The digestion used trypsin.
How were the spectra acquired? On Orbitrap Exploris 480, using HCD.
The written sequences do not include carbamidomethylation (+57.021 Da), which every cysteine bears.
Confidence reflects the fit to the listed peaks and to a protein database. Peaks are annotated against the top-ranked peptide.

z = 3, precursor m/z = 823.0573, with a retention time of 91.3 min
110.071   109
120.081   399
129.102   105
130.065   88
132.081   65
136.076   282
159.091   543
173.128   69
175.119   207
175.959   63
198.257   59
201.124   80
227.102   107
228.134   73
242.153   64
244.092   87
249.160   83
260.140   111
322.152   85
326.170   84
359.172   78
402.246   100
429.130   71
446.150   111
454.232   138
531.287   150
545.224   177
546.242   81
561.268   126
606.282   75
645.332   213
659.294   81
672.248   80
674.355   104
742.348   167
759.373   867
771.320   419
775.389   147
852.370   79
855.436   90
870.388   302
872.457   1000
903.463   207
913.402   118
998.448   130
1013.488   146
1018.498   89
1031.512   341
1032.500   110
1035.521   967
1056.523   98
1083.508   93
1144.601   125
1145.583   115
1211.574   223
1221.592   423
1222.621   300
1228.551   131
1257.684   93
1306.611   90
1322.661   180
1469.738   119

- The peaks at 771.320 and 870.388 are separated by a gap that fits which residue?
  The residue mass of valine (V) is 99.068, which matches the gap of 99.068.

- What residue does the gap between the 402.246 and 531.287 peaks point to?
  A difference of 129.041 is observed; it matches glutamate (E), residue mass 129.043.

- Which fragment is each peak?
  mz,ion
175.119,y1
402.246,y3
531.287,y4
645.332,y5
759.373,y6
872.457,y7
1035.521,y8
1221.592,y9
1322.661,y10
1469.738,y11
545.224,b5
771.320,b7
870.388,b8
998.448,b9
742.348,y6-NH3
855.436,y7-NH3
1018.498,y8-NH3
852.370,b8-H2O
1228.551,b11-H2O
227.102,int(PE)
228.134,int(VQ)
244.092,int(QD)
326.170,int(PEV)
446.150,int(SQDD)
454.232,int(PEVQ)
120.081,immonium F
136.076,immonium Y
159.091,immonium W

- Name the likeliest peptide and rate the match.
  VSQDDPEVQFTWYINNEQVR
Match probability: 99%

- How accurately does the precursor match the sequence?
  With a calculated m/z of 823.0557, the error comes to +2.0 ppm.

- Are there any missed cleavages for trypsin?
  Missed cleavages: none.

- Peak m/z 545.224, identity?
  The ion at m/z 545.224 is b5, corresponding to the first 5 residues (VSQDD), charge 1+.

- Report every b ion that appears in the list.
  b5, b7, b8 and b9.